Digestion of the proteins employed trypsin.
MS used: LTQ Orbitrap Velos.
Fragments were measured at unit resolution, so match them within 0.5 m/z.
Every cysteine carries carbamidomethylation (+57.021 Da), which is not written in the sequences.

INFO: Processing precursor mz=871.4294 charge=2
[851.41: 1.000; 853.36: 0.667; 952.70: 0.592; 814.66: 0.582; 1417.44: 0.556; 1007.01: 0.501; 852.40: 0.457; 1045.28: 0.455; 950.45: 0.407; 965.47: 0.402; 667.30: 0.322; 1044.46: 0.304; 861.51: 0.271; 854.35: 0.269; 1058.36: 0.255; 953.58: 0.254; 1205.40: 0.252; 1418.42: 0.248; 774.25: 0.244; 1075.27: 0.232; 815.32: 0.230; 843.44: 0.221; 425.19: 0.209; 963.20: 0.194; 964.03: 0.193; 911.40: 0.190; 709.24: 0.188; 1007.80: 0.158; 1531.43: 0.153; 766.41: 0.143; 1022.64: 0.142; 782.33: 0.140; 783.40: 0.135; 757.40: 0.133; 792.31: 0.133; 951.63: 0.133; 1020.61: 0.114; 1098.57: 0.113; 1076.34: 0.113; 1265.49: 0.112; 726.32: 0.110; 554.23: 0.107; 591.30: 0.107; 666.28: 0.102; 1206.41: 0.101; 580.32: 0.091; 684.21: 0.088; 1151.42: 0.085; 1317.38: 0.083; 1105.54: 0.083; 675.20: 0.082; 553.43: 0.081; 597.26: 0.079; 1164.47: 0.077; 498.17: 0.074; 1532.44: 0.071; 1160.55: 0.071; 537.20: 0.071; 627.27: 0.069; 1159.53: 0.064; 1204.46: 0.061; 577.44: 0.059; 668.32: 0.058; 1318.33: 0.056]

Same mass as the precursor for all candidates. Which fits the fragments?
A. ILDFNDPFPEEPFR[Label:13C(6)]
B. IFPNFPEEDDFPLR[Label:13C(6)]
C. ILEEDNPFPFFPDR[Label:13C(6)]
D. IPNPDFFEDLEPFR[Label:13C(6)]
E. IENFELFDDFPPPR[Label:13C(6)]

D = IPNPDFFEDLEPFR[Label:13C(6)].

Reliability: 99%
Identified fragments:
* 425.19 = y3
* 554.23 = y4
* 666.28 = b6-H2O
* 667.30 = y5
* 668.32 = y5 13C
* 684.21 = b6
* 709.24 = y11(2+)
* 766.41 = y12(2+)
* 782.33 = y6
* 814.66 = y13(2+)
* 911.40 = y7
* 1058.36 = y8
* 1075.27 = b9
* 1076.34 = b9 13C
* 1160.55 = a10
* 1205.40 = y9
* 1206.41 = y9 13C
* 1317.38 = b11
* 1318.33 = b11 13C
* 1417.44 = y11
* 1418.42 = y11 13C
* 1531.43 = y12
* 1532.44 = y12 13C